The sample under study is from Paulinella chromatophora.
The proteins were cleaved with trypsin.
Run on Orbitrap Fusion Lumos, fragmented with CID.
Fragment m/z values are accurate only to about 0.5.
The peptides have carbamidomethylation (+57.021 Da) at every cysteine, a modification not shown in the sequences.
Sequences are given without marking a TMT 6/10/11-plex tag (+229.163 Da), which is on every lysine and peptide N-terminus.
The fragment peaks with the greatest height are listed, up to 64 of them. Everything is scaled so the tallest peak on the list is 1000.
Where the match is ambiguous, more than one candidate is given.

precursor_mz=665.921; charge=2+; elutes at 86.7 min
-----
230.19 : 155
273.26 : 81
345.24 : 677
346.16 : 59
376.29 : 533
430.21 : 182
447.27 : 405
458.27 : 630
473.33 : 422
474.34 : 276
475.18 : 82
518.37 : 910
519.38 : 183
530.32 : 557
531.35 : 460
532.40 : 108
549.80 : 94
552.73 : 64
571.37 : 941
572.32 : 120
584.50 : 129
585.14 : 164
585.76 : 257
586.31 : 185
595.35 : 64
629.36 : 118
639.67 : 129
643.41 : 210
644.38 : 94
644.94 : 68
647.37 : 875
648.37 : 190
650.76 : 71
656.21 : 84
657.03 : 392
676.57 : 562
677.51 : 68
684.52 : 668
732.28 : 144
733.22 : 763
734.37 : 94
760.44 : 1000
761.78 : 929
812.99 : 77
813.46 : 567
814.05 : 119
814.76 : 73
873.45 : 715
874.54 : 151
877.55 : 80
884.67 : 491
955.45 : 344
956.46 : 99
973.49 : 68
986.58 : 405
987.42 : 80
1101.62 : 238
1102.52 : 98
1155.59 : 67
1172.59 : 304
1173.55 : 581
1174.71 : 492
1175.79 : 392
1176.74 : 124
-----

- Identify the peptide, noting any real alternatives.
  - DILLEAAK | 0.99

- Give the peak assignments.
  b1 = 345.24, y1 = 376.29, a2 or y2-NH3 = 430.21, y2 = 447.27, b2 = 458.27, y3 = 518.37, y3 iso1 = 519.38, b3 = 571.37, b3 iso1 = 572.32, y4-H2O = 629.36, y4 = 647.37, y4 iso1 = 648.37, precursor-H2O^2 = 657.03, b4 = 684.52, y5 = 760.44, b5 = 813.46, y6 = 873.45, y6 iso1 = 874.54, b7 = 955.45, b7 iso1 = 956.46, y7 = 986.58, y7 iso1 = 987.42

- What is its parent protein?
  Ribulose bisphosphate carboxylase large chain (rbcL, A5CKB9), residues 435 to 442 (other genes whose proteins hold it: 1).

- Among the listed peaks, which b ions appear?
  b1, b2, b3, b4, b5 and b7.